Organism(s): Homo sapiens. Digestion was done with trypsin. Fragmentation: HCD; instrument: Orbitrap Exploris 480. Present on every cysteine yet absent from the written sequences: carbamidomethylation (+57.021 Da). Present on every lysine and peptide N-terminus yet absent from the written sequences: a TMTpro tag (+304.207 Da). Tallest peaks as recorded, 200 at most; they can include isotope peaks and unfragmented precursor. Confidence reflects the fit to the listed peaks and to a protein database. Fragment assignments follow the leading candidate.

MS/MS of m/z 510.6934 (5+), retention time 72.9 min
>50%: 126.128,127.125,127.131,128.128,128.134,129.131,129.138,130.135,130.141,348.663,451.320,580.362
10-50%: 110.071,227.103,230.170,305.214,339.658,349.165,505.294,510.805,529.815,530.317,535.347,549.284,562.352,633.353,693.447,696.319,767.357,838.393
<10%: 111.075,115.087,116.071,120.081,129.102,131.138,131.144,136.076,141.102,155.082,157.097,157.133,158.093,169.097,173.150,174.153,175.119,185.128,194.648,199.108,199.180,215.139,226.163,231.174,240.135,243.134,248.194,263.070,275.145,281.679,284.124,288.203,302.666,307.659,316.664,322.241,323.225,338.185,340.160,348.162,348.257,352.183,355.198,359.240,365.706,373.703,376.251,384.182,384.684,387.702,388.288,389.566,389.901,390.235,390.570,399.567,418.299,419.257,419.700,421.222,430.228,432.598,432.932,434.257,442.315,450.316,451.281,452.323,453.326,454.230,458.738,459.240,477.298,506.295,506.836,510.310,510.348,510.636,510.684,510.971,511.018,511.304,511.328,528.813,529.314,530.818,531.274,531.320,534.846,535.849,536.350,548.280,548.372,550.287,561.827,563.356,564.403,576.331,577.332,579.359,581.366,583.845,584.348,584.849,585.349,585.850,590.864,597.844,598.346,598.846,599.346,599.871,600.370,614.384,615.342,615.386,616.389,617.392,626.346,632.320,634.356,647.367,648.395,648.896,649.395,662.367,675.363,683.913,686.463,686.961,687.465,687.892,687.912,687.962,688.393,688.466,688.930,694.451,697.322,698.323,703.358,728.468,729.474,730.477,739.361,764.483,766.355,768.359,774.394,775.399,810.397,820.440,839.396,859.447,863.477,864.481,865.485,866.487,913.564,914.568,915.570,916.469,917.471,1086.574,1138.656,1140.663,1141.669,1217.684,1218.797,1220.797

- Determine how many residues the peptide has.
  17 residues long.

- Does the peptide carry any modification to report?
  Negative.

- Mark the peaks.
  451.32 -> y1, 226.16 -> y1(2+), 442.32 -> y2(2+), 506.84 -> y3(2+), 535.35 -> y4(2+), 599.87 -> y5(2+), 648.40 -> y6(2+), 432.60 -> y6(3+), 683.91 -> y7(2+), 376.25 -> b1, 505.29 -> b2, 576.33 -> b3, 633.35 -> b4, 859.45 -> b6, 916.47 -> b7, 1086.57 -> b9, 590.86 -> y5-H2O(2+), 615.34 -> b4-H2O, 348.26 -> a1, 477.30 -> a2, 305.21 -> cleaved tag, 126.13 -> tag reporter, 127.13 -> tag reporter, 127.13 -> tag reporter, 128.13 -> tag reporter, 128.13 -> tag reporter, 129.13 -> tag reporter, 129.14 -> tag reporter, 130.14 -> tag reporter, 130.14 -> tag reporter, 131.14 -> tag reporter, 131.14 -> tag reporter, 432.93 -> y6(3+) 13C, 452.32 -> y1 13C, 453.33 -> y1 13C2, 506.30 -> b2 13C, 535.85 -> y4(2+) 13C, 536.35 -> y4(2+) 13C2, 577.33 -> b3 13C, 600.37 -> y5(2+) 13C, 634.36 -> b4 13C, 648.90 -> y6(2+) 13C, 649.40 -> y6(2+) 13C2, 917.47 -> b7 13C

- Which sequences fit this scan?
  AEAGPEGVAPAPEGEKK [secure]
Another precursor seems to contribute: EDM(ox)AALEK/3 at m/z 510.95, with 549.28 -> b2, 580.36 -> y2, 693.45 -> y3, 696.32 -> b3, 764.48 -> y4, 767.36 -> b4, 838.39 -> b5